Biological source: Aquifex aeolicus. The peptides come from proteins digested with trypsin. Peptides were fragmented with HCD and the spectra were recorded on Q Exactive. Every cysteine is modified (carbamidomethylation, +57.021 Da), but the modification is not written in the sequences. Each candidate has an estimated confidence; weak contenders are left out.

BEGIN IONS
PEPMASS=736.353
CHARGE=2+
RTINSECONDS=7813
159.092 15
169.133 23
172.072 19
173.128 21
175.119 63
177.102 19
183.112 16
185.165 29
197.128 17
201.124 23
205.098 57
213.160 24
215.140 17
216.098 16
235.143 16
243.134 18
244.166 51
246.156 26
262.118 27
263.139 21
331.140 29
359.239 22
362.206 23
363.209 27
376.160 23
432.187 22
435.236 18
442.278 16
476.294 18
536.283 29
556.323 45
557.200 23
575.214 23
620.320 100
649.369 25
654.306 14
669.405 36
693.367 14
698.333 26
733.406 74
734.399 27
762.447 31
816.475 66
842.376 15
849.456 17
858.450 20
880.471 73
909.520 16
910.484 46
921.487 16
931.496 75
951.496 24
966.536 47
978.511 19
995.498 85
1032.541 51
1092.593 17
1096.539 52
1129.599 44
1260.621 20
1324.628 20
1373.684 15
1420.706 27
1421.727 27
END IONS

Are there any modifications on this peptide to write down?
Yes, specifically oxidation on M10.

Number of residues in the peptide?
13 residues.

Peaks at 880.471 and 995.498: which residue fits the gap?
The two peaks differ by 115.027; this matches aspartate (D), residue mass 115.027.

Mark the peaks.
175.119 [y1], 177.102 [a2], 205.098 [b2], 246.156 [y2], 262.118 [b3], 359.239 [y3], 376.160 [b4], 442.278 [y4-CH4SO], 556.323 [y5-CH4SO], 575.214 [b6-NH3], 620.320 [y5], 654.306 [y12-NH3++], 669.405 [y6-CH4SO], 733.406 [y6], 816.475 [y7-CH4SO], 880.471 [y7], 931.496 [y8-CH4SO], 995.498 [y8], 1032.541 [y9-CH4SO], 1096.539 [y9], 1324.628 [y12]

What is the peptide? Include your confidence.
FGGNTDFLNM[+15.9949]LAR
Match confidence: almost certain, 99%

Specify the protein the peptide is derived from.
Inositol-3-phosphate synthase (ENJ61_05275, A0A7C5L9K3), residues 227 to 239.

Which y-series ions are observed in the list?
y1, y2, y3, y5, y6, y7, y8, y9 and y12.

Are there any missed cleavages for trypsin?
No site was missed.

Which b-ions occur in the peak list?
b2, b3 and b4.